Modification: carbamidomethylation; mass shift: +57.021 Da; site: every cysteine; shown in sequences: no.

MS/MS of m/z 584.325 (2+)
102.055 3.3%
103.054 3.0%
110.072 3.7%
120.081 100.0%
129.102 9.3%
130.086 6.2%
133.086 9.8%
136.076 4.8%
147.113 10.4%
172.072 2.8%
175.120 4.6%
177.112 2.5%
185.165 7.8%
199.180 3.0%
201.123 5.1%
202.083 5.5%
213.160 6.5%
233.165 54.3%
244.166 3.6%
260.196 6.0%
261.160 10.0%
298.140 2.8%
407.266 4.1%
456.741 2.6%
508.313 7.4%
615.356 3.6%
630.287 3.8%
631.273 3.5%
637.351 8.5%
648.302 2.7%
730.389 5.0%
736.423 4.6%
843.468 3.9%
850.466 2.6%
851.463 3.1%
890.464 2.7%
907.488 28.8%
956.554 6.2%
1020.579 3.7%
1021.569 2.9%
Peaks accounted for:
y1 +K: 147.113
y2 +I: 260.196
y3 +F: 407.266
y4 +T: 508.313
y5 +E: 637.351
y6 +V: 736.423
y7 +N: 850.466
y8 +G: 907.488
y9 +L: 1020.579
b2 +FL: 261.160
y1-H2O: 129.102
y1-NH3: 130.086
y8-NH3: 890.464
a2: 233.165
GN internal: 172.072
E immonium: 102.055
F immonium: 120.081
Proposed sequence: FLGNVETFIK 99%
PTMs: none | Theoretical neutral mass: 1166.6336 Da | Share of listed intensity explained: 73% | Protein: Elongator complex protein 1 (ELP1, O95163) | Residues: 763-772 | Order taken from the database: none

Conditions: The sample derives from Homo sapiens. Experimental condition: run type: fraction series; strain: HCCLM3; material: cells; health: hepatocellular carcinoma; method: Q Exactive, data-dependent LC-MS/MS. Fragmentation by HCD.